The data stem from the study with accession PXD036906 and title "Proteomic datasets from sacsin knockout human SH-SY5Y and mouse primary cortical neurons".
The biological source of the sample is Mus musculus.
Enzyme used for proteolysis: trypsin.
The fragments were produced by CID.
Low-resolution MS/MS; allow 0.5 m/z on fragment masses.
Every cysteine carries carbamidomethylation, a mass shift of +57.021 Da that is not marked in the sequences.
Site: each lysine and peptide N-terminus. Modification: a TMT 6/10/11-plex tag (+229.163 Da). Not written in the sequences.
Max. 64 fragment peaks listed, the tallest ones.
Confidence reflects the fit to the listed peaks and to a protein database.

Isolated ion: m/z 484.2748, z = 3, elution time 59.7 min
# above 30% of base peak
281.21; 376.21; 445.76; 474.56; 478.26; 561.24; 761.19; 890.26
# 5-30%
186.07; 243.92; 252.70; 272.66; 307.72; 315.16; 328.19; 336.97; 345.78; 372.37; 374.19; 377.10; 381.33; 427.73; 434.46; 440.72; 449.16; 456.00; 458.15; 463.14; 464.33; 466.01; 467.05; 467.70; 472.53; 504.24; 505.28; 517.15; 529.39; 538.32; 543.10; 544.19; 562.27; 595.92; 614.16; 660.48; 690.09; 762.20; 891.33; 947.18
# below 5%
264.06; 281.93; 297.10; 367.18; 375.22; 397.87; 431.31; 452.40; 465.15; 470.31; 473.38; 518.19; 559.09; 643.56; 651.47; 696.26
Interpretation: WTPFEGQK (0.99)
Theoretical neutral mass: 1449.8022 Da | Error: +0.3 ppm | Explained intensity: 68% | Cleavages seen: 6 of 7 | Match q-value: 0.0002 | From protein: Multifunctional protein CAD (Cad, B2RQC6) | Location: 1771-1778 | Observed mass: 1449.803 Da
Assigned peaks:
m/z 376.21: y1
m/z 504.24: y2
m/z 252.70: y2(2+)
m/z 561.24: y3
m/z 281.21: y3(2+)
m/z 345.78: y4(2+)
m/z 467.70: y6(2+)
m/z 517.15: b2
m/z 614.16: b3
m/z 307.72: b3(2+)
m/z 761.19: b4
m/z 381.33: b4(2+)
m/z 890.26: b5
m/z 445.76: b5(2+)
m/z 474.56: b6(2+)
m/z 538.32: b7(2+)
m/z 544.19: y3-NH3
m/z 529.39: b7-H2O(2+)
m/z 478.26: precursor-H2O(3+)
m/z 377.10: y1 isotope
m/z 505.28: y2 isotope
m/z 562.27: y3 isotope
m/z 762.20: b4 isotope
m/z 891.33: b5 isotope